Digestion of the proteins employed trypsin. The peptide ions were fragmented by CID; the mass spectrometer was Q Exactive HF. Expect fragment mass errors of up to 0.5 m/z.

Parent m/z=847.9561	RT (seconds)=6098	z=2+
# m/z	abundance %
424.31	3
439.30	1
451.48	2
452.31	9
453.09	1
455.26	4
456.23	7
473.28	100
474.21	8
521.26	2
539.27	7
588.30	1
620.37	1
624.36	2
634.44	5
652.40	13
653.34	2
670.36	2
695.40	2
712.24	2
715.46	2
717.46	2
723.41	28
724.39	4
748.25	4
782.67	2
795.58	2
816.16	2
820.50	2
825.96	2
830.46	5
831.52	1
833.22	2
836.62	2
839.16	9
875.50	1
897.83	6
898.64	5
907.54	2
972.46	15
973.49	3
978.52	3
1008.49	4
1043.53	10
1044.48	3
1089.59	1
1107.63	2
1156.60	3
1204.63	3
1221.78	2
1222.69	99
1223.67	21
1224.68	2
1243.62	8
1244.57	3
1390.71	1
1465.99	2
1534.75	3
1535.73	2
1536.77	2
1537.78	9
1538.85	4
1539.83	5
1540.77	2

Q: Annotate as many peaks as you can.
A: {"a1": 424.31, "b1": 452.31, "y4-H2O": 455.26, "y4-NH3": 456.23, "y4": 473.28, "y4 isotope": 474.21, "b2-H2O": 521.26, "b2": 539.27, "y5": 588.30, "a3": 624.36, "b3-H2O": 634.44, "b3": 652.40, "b3 isotope": 653.34, "a4": 695.40, "b4": 723.41, "b4 isotope": 724.39, "b5": 820.50, "parent-H2O++": 839.16, "b6": 907.54, "y9": 972.46, "y9 isotope": 973.49, "y10": 1043.53, "y10 isotope": 1044.48, "b8-H2O": 1089.59, "b8": 1107.63, "y11": 1156.60, "b9-H2O": 1204.63, "b9": 1222.69, "b9 isotope": 1223.67, "y12": 1243.62, "y12 isotope": 1244.57}

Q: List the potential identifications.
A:
1. (+304.21)-FSIAPSSLDPSNR	near certain, 99%